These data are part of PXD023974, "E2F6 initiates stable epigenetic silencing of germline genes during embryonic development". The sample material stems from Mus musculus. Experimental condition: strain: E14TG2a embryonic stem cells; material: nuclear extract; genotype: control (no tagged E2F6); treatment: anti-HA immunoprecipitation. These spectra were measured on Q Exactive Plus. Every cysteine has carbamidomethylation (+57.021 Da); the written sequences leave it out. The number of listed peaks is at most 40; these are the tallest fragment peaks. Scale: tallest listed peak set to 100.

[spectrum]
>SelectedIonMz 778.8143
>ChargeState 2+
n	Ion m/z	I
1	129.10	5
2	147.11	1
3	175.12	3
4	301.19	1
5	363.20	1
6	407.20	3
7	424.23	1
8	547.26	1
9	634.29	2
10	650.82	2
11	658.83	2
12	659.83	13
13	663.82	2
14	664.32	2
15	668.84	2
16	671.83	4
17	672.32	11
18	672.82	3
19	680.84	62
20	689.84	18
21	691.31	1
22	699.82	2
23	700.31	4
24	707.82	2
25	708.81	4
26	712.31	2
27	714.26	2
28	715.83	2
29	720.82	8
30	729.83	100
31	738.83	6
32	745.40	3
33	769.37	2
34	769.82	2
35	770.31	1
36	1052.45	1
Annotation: none made
Rank 1: no reliable match
Precursor neutral mass: 1555.614 Da